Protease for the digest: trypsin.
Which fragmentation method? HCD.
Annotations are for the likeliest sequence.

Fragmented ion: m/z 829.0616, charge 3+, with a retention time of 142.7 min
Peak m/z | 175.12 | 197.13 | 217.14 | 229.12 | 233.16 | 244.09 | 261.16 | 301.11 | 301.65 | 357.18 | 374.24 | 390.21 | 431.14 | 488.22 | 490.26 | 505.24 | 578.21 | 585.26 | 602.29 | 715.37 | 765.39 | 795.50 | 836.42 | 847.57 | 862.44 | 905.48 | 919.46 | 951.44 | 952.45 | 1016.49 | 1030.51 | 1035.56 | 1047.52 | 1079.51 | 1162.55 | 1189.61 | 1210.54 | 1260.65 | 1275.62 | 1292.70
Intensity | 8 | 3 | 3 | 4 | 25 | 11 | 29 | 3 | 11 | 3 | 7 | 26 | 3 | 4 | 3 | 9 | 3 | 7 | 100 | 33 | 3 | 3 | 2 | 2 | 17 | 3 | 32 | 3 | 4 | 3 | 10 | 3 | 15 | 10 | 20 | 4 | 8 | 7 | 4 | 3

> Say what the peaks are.
| m/z | ion |
|---|---|
| 175.12 | y1 |
| 390.21 | y3 |
| 505.24 | y4 |
| 602.29 | y5 |
| 301.65 | y5++ |
| 715.37 | y6 |
| 862.44 | y7 |
| 919.46 | y8 |
| 1047.52 | y9 |
| 1162.55 | y10 |
| 1275.62 | y11 |
| 261.16 | b2 |
| 374.24 | b3 |
| 765.39 | b6 |
| 836.42 | b7 |
| 951.44 | b8 |
| 1079.51 | b9 |
| 1210.54 | b10 |
| 488.22 | y4-NH3 |
| 585.26 | y5-NH3 |
| 233.16 | a2 |
| 229.12 | int. LD |
| 244.09 | int. DQ |
| 301.11 | int. DQG |
| 357.18 | int. LDQ |
| 431.14 | int. DEAD |
| 952.45 | b8 iso1 |

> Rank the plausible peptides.
* FLIFDEADQMLDQGFLPDTNR | 0.99

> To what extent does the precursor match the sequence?
The computed m/z is 829.0617; the error is therefore -0.1 ppm.

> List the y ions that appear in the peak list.
y1, y3, y4, y5, y6, y7, y8, y9, y10 and y11.

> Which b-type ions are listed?
b2, b3, b6, b7, b8, b9 and b10.